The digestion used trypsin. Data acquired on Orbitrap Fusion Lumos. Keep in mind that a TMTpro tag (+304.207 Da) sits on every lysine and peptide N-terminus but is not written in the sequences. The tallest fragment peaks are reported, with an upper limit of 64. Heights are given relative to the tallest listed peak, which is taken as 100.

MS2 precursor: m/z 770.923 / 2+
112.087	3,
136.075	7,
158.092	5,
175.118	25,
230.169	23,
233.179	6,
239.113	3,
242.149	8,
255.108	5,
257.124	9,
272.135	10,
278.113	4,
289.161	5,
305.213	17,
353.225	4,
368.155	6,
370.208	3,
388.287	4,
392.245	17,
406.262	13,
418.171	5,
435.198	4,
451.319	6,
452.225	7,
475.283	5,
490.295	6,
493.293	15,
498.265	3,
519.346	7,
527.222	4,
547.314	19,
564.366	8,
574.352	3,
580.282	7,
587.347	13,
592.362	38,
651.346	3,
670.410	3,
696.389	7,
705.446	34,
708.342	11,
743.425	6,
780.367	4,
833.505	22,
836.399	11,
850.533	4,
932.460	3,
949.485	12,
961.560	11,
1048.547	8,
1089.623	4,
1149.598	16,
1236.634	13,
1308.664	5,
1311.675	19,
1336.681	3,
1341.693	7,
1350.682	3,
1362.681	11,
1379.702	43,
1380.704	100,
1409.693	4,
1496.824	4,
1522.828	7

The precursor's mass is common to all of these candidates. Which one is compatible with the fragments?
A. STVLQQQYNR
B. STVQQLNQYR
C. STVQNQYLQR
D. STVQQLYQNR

STVLQQQYNR (A). Count of matched b and y ions: 16 for A, 9 for B, 7 for C and 10 for D.

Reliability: 99%
Peak identities: R-NH3 immonium = 112.09, Y immonium = 136.08, y1-NH3+ = 158.09, y1+ = 175.12, int(LQ) = 242.15, int(QQ) = 257.12, y2-NH3+ = 272.14, int(YN) = 278.11, y2+ = 289.16, intact tag = 305.21, int(LQQ) = 370.21, b1+ = 392.25, y3-NH3+ = 435.20, y3+ = 452.23, b2-H2O+ = 475.28, b2+ = 493.29, int(LQQQ) = 498.27, a3+ = 564.37, b3-H2O+ = 574.35, y4+ = 580.28, b3+ = 592.36, b4+ = 705.45, y5+ = 708.34, b5+ = 833.51, y6+ = 836.40, y7-NH3+ = 932.46, y7+ = 949.49, b6+ = 961.56, y8+ = 1048.55, b7+ = 1089.62, y9+ = 1149.60